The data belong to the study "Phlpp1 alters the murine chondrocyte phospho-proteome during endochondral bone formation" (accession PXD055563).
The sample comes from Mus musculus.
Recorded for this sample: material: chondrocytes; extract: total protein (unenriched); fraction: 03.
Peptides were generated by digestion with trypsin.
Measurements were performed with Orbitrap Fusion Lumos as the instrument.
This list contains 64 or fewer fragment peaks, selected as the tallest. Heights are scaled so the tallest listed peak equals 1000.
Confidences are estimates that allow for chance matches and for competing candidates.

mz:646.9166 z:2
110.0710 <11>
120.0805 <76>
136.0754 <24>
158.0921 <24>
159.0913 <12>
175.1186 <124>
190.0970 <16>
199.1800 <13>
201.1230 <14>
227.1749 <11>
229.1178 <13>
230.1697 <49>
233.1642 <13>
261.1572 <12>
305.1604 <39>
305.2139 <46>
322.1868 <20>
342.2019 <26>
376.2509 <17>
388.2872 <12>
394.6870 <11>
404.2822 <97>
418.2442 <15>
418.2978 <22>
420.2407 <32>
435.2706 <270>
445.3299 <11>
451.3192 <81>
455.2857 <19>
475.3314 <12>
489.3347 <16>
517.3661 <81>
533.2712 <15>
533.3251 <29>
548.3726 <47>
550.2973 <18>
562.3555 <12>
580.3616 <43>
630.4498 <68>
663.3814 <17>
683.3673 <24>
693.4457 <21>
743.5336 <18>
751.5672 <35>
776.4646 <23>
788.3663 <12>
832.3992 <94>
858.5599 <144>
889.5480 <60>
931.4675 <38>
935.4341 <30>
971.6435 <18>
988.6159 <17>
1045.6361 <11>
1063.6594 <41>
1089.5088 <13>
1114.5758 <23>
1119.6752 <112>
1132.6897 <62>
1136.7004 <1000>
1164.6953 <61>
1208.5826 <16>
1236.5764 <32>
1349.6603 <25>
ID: [+304.2071]-VIILDLFR
P(correct): 99%
Could also be: none
Modified residues: a TMTpro tag on the N-terminus
Calculated monoisotopic mass: 1291.8188 Da
Precursor mass error: -0.2 ppm
Intensity explained: 36%
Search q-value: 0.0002
Organism: Mus musculus
Residues the ladder does not order: none
Labelled peaks: y1 = 175.1186, y2 = 322.1868, y3 = 435.2706, y4 = 550.2973, y5 = 663.3814, y6 = 776.4646, y7 = 889.5480, b1 = 404.2822, b2 = 517.3661, b3 = 630.4498, b4 = 743.5336, b5 = 858.5599, b6 = 971.6435, y1-NH3 = 158.0921, y2-NH3 = 305.1604, y3-NH3 = 418.2442, y4-NH3 = 533.2712, ILD internal = 342.2019, IILD internal = 455.2857, imm F = 120.0805, whole tag = 305.2139